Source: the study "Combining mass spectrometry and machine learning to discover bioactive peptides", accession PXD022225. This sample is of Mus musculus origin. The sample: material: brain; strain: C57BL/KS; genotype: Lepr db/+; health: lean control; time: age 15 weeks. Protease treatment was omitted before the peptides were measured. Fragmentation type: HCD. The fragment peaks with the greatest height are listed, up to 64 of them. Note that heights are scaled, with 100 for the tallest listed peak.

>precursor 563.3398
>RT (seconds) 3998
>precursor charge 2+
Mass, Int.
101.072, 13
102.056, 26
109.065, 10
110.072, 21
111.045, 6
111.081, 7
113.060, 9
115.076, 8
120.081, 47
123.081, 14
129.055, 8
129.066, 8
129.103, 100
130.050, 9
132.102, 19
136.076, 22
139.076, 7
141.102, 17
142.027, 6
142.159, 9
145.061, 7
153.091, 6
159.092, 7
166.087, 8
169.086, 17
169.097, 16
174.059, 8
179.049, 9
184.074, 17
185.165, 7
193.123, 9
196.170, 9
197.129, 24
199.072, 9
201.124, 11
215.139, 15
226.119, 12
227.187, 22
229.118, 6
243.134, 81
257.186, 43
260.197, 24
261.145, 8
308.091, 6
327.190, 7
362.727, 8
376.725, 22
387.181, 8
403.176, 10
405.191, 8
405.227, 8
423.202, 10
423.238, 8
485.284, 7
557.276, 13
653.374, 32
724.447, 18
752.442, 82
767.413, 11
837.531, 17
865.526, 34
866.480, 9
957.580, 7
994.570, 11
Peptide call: PAGLM(ox)APLVKL
Certainty: fairly confident
Mods: oxidation on M5 | Chemical formula: C52H92N12O13S | Error: +2.0 ppm | Bond coverage: 6 of 10 | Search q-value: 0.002 | Observed mass: 1124.665 Da
Peak labels: 132.102 -> y1 | 141.102 -> a2 | 169.097 -> b2 | 226.119 -> b3 | 260.197 -> y2 | 557.276 -> b6 | 767.413 -> b8 | 866.480 -> b9 | 957.580 -> y9 | 994.570 -> b10
Probably co-isolated: QRSIPAVLEI [z=2] - 261.145 -> y2 | 485.284 -> b4 | 653.374 -> b6 | 752.442 -> b7 | 865.526 -> b8